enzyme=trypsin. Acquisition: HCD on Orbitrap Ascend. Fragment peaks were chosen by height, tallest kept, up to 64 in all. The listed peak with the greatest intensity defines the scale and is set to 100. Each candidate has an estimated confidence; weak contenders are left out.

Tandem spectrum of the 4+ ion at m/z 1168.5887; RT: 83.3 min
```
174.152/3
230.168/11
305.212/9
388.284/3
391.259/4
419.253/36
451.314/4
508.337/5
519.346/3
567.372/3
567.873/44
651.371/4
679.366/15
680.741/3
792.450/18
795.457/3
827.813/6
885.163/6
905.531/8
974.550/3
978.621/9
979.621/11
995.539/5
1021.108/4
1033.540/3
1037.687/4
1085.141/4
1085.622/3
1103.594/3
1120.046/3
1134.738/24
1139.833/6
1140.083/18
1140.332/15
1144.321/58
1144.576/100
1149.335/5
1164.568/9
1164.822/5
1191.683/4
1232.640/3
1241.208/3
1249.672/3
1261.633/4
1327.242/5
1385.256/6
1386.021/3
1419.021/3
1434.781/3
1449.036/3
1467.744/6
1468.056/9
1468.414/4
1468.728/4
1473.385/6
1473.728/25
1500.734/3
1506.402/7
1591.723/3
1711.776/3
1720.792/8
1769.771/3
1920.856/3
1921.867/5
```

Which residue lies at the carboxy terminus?
K, lysine.

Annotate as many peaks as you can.
305.21: tag ion, 391.26: a1, 419.25: b1, 451.31: y1, 508.34: y2, 519.35: y4^2, 567.87: y5^2, 651.37: a3, 679.37: b3, 680.74: y10^3, 792.45: b4, 795.46: y9-H2O^2, 827.81: y14^3, 885.16: y16^3, 905.53: b5, 974.55: b6-H3PO4, 1037.69: y4, 1103.59: b7-H3PO4, 1134.74: y5, 1191.68: y13^2, 1232.64: b8-H3PO4, 1241.21: y14^2, 1327.24: y16^2, 1591.72: b11-H3PO4, 1920.86: b14-H3PO4, 1921.87: b14-H3PO4+i

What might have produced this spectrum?
[+304.2071]-NPYLLS[+79.9663]EEEDDDVDGDVNVEK[+304.2071]NETEPPK[+304.2071]GK[+304.2071]
How sure: confident
Lower-ranked matches: none found

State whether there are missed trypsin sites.
The missed-cleavage count is 2, with no cut after K21 and K28.

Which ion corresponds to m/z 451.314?
m/z 451.314 represents y1, namely the last residue (K), charge 1+.

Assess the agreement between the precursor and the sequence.
Theoretical m/z 1168.5890; mass error -0.3 ppm.

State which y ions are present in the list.
y1, y2, y4, y5, y10, y13, y14 and y16.